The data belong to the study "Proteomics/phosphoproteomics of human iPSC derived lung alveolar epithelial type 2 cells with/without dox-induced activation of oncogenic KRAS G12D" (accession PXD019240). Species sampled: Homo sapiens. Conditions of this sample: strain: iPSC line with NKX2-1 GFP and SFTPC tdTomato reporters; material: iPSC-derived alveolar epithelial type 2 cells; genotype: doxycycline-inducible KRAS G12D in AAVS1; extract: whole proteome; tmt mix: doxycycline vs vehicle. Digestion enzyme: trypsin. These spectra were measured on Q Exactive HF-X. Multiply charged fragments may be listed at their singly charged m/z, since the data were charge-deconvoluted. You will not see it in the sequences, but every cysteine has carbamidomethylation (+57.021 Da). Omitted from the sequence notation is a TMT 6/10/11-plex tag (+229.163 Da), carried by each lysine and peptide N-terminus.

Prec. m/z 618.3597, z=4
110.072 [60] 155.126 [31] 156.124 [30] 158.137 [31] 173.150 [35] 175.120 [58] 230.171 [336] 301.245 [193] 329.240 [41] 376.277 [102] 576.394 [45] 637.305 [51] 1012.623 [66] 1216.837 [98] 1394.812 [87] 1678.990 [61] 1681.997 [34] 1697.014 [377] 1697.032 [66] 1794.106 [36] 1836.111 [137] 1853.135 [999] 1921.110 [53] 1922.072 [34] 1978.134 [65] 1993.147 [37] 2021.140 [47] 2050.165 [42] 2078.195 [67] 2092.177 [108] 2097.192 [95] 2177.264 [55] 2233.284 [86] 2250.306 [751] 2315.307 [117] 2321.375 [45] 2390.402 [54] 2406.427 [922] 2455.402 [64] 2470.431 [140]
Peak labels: 376.28 y1; 576.39 y3; 1394.81 y8; 329.24 b1; 1978.13 y11-NH3; 2078.20 y12-CH4SO; 1012.62 b5-CH4SO; 301.25 a1; 2470.43 precursor; 230.17 cleaved tag
Matches:
#1 VM[+15.9949]QKDSEKNMSIK | 80%
#2 VMQKDSEKNM[+15.9949]SIK | 10%
Species: Homo sapiens
Neutral mass: 2469.410 Da